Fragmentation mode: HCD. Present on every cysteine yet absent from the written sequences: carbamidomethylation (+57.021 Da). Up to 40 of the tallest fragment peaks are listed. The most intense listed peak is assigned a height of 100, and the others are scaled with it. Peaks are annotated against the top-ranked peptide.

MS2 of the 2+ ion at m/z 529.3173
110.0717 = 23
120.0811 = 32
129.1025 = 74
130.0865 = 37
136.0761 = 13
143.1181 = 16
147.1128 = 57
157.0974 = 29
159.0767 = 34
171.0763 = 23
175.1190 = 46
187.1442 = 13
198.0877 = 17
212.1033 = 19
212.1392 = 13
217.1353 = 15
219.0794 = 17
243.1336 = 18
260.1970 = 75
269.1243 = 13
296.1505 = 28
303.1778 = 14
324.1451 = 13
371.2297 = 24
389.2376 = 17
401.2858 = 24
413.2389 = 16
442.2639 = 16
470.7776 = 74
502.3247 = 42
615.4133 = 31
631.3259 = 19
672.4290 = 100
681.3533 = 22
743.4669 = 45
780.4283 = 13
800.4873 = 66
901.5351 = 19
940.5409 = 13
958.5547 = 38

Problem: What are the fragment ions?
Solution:
672.43  y6
260.20  y2
470.78  y10-18(2+)
129.10  a2
800.49  y8
147.11  y1
743.47  y7
502.32  y4
958.55  y10
130.09  y1-17
159.08  internal GT
615.41  y5
157.10  b2
371.23  y3-18
901.54  y9
243.13  internal LE
389.24  y3
413.24  internal GLLE
442.26  y9-18(2+)
940.54  y10-18
780.43  b9-18

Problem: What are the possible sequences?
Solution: VGTGAGLLEIK - 99%

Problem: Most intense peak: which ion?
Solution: The peak at m/z 672.4290 is the ion y6, which here means the last 6 residues (GLLEIK), charge 1+.